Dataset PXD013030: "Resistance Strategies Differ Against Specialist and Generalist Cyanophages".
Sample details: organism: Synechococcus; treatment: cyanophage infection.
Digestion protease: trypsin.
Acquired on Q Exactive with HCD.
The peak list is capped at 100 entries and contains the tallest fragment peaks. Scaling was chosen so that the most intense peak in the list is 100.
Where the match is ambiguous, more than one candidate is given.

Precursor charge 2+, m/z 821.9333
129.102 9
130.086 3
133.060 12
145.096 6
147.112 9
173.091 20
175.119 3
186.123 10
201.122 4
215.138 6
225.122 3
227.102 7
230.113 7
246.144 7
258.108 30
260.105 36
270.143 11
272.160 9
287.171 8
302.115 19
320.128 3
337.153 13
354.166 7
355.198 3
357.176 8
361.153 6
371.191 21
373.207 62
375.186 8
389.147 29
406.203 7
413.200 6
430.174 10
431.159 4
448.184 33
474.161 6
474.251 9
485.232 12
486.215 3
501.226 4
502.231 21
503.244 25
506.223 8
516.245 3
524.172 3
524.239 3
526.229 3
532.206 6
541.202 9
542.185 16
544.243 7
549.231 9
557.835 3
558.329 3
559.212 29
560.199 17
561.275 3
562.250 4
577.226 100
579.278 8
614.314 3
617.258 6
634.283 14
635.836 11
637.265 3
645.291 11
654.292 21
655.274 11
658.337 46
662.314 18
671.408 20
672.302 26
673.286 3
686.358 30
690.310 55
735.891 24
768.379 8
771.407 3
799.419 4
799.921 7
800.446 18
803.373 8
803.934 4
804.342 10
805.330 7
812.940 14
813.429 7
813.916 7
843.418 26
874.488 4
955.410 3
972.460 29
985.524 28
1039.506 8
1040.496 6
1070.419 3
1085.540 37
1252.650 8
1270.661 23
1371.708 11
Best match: TAVTK[Carbamidomethyl]LEGQPSTPEK
Probability: 0.75
Neutral mass: 1641.852 Da
Peak annotations: {"y1": 147.112, "y4": 474.251, "y6": 658.337, "y8": 843.418, "y9": 972.460, "y10": 1085.540, "y12": 1371.708, "y12^2": 686.358, "y13^2": 735.891, "y14^2": 771.407, "b2": 173.091, "b3": 272.160, "b4": 373.207, "b6": 671.408, "b7": 800.446, "b9": 985.524, "b12": 1270.661, "b12^2": 635.836, "y1-H2O": 129.102, "y1-NH3": 130.086, "y7-H2O": 768.379, "b4-H2O": 355.198, "b12-H2O": 1252.650, "a2": 145.096}